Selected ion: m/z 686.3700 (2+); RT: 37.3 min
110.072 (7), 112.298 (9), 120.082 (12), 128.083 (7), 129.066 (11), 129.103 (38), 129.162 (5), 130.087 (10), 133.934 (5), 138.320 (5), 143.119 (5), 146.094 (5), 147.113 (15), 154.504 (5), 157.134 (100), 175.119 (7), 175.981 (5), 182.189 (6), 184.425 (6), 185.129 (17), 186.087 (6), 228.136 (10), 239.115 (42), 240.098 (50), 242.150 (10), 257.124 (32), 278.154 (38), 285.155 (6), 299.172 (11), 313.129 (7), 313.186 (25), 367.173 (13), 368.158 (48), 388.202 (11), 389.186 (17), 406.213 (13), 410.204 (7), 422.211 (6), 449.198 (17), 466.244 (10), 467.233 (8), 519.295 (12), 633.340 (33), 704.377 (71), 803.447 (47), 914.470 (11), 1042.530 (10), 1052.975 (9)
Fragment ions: 147.113 y1, 278.154 y2, 406.213 y3, 519.295 y4, 633.340 y5, 704.377 y6, 803.447 y7, 185.129 b2, 313.186 b3, 129.103 y1-H2O, 130.087 y1-NH3, 388.202 y3-H2O, 389.186 y3-NH3, 914.470 y8-NH3, 1042.530 y9-NH3, 157.134 a2, 186.087 internal AN, 228.136 internal QV, 242.150 internal IQ, 257.124 internal QQ, 285.155 internal VAN, 299.172 internal QVA
Best hit: AIQQQVANLQMK (90%)
Modified residues: none | Chemical formula: C58H102N18O18S | Mass error: -6.2 ppm | Share of listed intensity explained: 63% | Organism: Homo sapiens | Precursor neutral mass: 1370.725 Da

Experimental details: Organism: Homo sapiens. Fragmentation was carried out by HCD.